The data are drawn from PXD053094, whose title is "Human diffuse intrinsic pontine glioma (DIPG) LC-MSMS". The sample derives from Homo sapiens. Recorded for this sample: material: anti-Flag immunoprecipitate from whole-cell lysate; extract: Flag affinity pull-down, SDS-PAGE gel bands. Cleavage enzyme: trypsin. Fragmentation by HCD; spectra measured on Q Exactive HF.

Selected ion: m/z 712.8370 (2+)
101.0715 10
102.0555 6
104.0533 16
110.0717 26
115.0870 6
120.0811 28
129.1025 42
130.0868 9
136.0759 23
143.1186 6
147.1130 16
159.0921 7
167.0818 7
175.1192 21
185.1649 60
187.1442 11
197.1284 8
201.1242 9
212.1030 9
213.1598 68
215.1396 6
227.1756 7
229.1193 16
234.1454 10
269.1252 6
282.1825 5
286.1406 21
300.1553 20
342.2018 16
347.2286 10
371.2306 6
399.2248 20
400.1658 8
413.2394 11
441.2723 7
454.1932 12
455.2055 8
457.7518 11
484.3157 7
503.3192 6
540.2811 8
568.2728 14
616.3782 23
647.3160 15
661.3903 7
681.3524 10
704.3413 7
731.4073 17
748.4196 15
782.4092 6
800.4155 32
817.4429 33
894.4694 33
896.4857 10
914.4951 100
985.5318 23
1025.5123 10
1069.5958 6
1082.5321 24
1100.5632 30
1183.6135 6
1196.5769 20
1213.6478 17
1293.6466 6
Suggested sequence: MPNGMYDGSALIR
Confidence: secure
Modified residues: none
Formula: C60H97N17O19S2
Calculated monoisotopic mass: 1423.6588 Da
Precursor error: +0.4 ppm
Explained intensity: 20%
Bond coverage: 8 of 12
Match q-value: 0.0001
Precursor neutral mass: 1423.659 Da
Residues whose order the peaks leave open: G8-I12
Peak identities:
  894.4694 y8
  1082.5321 y10
  136.0759 imm(Y)
  616.3782 y6
  175.1192 y1
  1196.5769 y11
  731.4073 y7
  104.0533 imm(M)
  647.3160 y12++
  1025.5123 y9
  400.1658 b4
  269.1252 PNG internal